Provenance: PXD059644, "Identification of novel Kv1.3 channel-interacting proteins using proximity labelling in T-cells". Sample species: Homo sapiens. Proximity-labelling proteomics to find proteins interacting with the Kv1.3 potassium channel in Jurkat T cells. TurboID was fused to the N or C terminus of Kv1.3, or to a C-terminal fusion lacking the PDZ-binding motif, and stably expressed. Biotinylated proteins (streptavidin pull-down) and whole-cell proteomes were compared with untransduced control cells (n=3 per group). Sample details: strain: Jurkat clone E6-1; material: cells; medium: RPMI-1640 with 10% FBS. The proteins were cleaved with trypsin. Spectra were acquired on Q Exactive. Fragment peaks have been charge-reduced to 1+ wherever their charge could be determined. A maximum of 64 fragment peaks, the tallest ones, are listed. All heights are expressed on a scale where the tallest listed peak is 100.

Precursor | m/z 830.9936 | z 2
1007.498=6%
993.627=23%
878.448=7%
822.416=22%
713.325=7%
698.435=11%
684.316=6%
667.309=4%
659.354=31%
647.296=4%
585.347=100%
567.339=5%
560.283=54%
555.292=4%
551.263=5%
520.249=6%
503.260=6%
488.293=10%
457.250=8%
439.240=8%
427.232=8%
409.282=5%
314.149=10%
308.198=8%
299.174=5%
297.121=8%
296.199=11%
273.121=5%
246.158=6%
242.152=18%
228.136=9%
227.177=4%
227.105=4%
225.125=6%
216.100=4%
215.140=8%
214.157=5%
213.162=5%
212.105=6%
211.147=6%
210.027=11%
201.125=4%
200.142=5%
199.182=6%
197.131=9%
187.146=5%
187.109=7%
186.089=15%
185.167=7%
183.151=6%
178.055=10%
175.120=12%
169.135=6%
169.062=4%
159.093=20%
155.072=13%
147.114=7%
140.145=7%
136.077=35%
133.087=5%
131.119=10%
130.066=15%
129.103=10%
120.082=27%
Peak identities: y1 = 147.11, y4 = 488.29, y5 = 585.35, y6 = 698.44, y9 = 993.63, b2 = 242.15, b3 = 299.17, b4 = 427.23, b5 = 555.29, y1-H2O = 129.10, b2-NH3 = 225.13, a2 = 214.16, PVV internal = 296.20, LPP internal = 308.20, QGQ internal = 314.15, LPVV internal = 409.28, PPIM internal = 439.24
Sequence: LQGQQLPVVLPPIMK [99%]
Modified residues: none | Chemical formula: C77H133N19O19S | Monoisotopic mass: 1659.9746 Da | Precursor mass error: -1.2 ppm | Backbone bonds with an ion: 9 of 14 | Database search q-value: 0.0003 | Protein: Intersectin-2 (ITSN2, Q9NZM3) | Organism: Homo sapiens